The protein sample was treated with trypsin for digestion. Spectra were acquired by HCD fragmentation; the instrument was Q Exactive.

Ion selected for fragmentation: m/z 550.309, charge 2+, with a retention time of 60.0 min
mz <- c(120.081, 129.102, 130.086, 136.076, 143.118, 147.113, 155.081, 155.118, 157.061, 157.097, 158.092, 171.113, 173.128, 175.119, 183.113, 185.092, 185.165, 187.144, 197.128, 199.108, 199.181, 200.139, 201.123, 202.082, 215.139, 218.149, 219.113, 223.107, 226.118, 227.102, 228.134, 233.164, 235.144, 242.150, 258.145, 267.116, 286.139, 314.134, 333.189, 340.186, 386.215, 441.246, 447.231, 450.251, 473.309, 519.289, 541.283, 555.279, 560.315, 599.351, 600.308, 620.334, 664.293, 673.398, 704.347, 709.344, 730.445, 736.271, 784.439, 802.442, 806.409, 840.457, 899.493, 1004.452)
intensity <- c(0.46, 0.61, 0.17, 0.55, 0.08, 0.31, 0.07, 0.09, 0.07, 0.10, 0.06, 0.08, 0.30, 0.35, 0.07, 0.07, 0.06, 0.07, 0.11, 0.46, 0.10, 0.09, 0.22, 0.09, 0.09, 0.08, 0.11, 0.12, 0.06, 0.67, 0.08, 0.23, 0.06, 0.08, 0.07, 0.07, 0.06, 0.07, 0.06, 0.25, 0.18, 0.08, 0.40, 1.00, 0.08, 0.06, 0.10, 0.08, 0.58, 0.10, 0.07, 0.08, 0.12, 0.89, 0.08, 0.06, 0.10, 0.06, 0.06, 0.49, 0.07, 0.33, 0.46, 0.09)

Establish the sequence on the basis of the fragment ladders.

The neutral mass of the precursor (m/z 550.309, 2+) is 1098.603 Da.

Reading from the C-terminal end, the y series starts at water plus a proton (19.018):
y1 175.119: +156.101 = R
y3 333.189: +158.070 = tentatively A + S, or G + T, order unknown
y4 447.231: +114.042 = N
y5 560.315: +113.084 = L/I
y6 673.398: +113.083 = L/I
y7 802.442: +129.044 = E
y8 899.493: +97.051 = P
Final y -> MH+: 200.12 = tentatively L/I + S, or T + V, order unknown

From these steps alone: [200.12]PELLN[158.070]R. L = Leu or Ile.

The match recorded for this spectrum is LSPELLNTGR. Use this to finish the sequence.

- LS: calculated 200.116, observed 200.12
- TG: calculated 158.069, observed 158.070
Its calculated mass is 1098.603 Da, and the precursor gives 1098.603.

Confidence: 0.99
What each peak is: 157.097 (internal SP-CO); 158.092 (y1-NH3); 173.128 (a2); 175.119 (y1); 183.113 (b2-H2O); 185.092 (internal SP); 199.108 (internal PE-CO); 200.139 (internal LN-CO); 201.123 (b2); 227.102 (internal PE); 228.134 (internal LN); 314.134 (internal SPE); 333.189 (y3); 340.186 (internal PEL); 441.246 (y8-H2O 2+); 447.231 (y4); 450.251 (y8 2+); 560.315 (y5); 673.398 (y6); 802.442 (y7); 899.493 (y8)